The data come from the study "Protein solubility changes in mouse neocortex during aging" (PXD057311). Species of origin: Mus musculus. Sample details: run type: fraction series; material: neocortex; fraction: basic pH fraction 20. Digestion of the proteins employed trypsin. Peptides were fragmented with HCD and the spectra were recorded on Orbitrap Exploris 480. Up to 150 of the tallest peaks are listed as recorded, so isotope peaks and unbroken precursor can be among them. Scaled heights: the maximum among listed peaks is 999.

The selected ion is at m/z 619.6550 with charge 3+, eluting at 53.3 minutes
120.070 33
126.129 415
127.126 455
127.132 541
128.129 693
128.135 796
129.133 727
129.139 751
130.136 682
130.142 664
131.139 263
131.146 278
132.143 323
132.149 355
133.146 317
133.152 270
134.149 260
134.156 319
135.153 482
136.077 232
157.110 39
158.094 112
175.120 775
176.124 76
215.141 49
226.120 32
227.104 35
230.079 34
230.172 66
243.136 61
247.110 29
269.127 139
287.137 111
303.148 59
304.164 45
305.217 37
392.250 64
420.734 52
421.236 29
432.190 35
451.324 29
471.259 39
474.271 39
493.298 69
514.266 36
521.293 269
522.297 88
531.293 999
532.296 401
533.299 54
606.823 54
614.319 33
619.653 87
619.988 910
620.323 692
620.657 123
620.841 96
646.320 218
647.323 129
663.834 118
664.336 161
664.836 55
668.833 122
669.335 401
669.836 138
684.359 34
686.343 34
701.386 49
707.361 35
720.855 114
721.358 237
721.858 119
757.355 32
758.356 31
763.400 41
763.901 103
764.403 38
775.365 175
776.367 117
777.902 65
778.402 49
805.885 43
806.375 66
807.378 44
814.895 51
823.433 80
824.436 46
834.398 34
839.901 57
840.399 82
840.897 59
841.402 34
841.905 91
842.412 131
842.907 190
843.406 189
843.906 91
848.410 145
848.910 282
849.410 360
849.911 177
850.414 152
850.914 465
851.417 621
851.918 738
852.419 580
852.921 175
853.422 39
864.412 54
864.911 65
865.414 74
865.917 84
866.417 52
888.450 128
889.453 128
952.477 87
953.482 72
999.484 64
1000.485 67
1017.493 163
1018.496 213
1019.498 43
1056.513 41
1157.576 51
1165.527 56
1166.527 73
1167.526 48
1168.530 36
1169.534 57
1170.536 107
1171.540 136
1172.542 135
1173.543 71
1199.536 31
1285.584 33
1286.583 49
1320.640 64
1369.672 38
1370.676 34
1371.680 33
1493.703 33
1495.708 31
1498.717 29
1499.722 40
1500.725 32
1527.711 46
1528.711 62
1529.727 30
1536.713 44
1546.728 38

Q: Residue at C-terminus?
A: Arginine (R)

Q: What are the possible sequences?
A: [TMTpro]-SEYRELEDGGLER
Certainty: 0.99

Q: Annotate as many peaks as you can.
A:
mz,ion
126.13,reporter ion
127.13,reporter ion
127.13,reporter ion
128.13,reporter ion
128.14,reporter ion
129.13,reporter ion
129.14,reporter ion
130.14,reporter ion
130.14,reporter ion
131.14,reporter ion
131.15,reporter ion
132.14,reporter ion
132.15,reporter ion
133.15,reporter ion
133.15,reporter ion
134.15,reporter ion
134.16,reporter ion
135.15,reporter ion
136.08,imm. Y
157.11,y1-H2O
158.09,y1-NH3
175.12,y1
176.12,y1 isotope
230.08,int(DGG)
287.14,y2-NH3
304.16,y2
305.22,intact tag
392.25,b1
420.73,b4(2+)
421.24,b4(2+) isotope
474.27,y4
493.30,a2
514.27,y5-NH3
521.29,b2
522.30,b2 isotope
531.29,y5
532.30,y5 isotope
533.30,y5 2nd isotope
619.65,precursor(3+)
646.32,y6
647.32,y6 isotope
663.83,b8(2+)
664.34,b8(2+) isotope
664.84,b8(2+) 2nd isotope
668.83,y11(2+)
684.36,b3
720.86,b10(2+)
757.36,y7-H2O
758.36,y7-H2O isotope
775.37,y7
776.37,y7 isotope
823.43,b4-NH3
824.44,b4-NH3 isotope
888.45,y8
889.45,y8 isotope
952.48,b5-NH3
953.48,b5-NH3 isotope
999.48,y9-H2O
1000.49,y9-H2O isotope
1017.49,y9

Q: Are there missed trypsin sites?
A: Yes, 1: after R4.

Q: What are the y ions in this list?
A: y1, y2, y4, y5, y6, y7, y8, y9 and y11.